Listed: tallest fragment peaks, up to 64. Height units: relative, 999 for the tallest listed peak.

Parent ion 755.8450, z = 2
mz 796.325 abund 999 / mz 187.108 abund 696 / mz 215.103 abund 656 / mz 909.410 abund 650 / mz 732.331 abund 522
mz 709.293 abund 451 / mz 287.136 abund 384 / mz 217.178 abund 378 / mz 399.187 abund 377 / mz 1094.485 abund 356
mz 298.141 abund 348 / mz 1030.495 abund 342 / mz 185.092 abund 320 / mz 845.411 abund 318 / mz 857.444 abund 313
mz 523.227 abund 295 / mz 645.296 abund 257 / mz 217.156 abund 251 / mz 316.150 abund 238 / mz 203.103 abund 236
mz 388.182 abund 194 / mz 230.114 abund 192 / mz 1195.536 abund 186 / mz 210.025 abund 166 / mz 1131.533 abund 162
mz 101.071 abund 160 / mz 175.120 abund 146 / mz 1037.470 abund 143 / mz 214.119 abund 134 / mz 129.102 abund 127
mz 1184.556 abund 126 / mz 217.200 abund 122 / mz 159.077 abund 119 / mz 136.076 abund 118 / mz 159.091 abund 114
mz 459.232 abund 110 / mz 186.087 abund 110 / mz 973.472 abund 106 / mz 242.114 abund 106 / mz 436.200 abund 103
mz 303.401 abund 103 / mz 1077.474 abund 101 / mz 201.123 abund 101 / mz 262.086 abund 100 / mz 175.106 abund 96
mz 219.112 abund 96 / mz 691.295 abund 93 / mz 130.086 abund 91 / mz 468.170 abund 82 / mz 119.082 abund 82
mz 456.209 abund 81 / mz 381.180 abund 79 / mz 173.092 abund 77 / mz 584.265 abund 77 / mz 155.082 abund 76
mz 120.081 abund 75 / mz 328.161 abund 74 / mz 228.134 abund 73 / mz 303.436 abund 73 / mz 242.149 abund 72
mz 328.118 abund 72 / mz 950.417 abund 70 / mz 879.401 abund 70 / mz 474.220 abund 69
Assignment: DVTTGQLSGESNM(+15.99)R, probability 0.99
PTMs: oxidation on M13; Formula: C58H99N19O26S; Monoisotopic mass: 1509.6729 Da; Error: +1.7 ppm; Bond coverage: 10 of 13; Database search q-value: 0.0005; Protein match: Apolipoprotein B-100 (Apob, E9Q414); Position in protein: 1508-1521; Organism: Mus musculus; Observed mass: 1509.675 Da
Identified fragments:
- 796.325: y7
- 187.108: a2
- 215.103: b2
- 909.410: y8
- 732.331: y7-CH4SO
- 709.293: y6
- 287.136: int. TGQ
- 399.187: b4-H2O
- 1094.485: y10
- 298.141: b3-H2O
- 1030.495: y10-CH4SO
- 185.092: int. TT-H2O
- 845.411: y8-CH4SO
- 523.227: y4
- 645.296: y6-CH4SO
- 316.150: b3
- 203.103: int. TT
- 388.182: int. TTGQ
- 1195.536: y11
- 1131.533: y11-CH4SO
- 101.071: imm Q
- 175.120: y1
- 1037.470: y9
- 159.077: int. TG
- 459.232: y4-CH4SO
- 186.087: int. GQ
- 973.472: y9-CH4SO
- 436.200: y3
- 1077.474: y10-NH3
- 201.123: int. VT
- 262.086: int. NM(+15.99)
- 175.106: int. TT-CO
- 456.209: b5-H2O
- 584.265: b6-H2O
- 242.149: int. QL
- 474.220: b5

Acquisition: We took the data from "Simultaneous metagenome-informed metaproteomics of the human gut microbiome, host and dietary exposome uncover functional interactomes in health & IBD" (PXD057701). Species listed for the study: Homo sapiens and Mus musculus. Protein cleavage by trypsin. The experiment used HCD for fragmentation.